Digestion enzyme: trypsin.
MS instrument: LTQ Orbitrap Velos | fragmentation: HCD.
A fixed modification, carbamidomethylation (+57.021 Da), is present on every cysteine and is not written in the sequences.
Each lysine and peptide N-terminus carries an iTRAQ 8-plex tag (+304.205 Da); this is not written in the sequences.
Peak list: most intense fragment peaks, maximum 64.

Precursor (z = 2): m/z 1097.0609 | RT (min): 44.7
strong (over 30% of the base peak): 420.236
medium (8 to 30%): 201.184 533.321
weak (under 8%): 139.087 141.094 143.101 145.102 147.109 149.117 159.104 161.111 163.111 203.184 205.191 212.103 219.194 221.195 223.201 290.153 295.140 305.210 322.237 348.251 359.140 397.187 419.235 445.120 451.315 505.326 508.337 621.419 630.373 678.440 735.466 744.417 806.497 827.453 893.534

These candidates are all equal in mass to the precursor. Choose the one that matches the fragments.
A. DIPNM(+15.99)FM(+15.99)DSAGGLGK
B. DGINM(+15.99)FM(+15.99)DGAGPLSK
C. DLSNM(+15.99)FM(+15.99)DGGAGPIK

The answer is DIPNM(+15.99)FM(+15.99)DSAGGLGK, option A. b and y ions matched to peaks: 11 for A, 2 for B and 3 for C.

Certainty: confident, 99%
Annotation:
| m/z | ion |
|---|---|
| 451.32 | y1+ |
| 508.34 | y2+ |
| 621.42 | y3+ |
| 678.44 | y4+ |
| 735.47 | y5+ |
| 806.50 | y6+ |
| 893.53 | y7+ |
| 420.24 | b1+ |
| 533.32 | b2+ |
| 630.37 | b3+ |
| 744.42 | b4+ |
| 827.45 | b5-CH4SO+ |
| 505.33 | a2+ |
| 212.10 | int(PN) |
| 359.14 | int(PNM(+15.99)) |
| 305.21 | tag ion |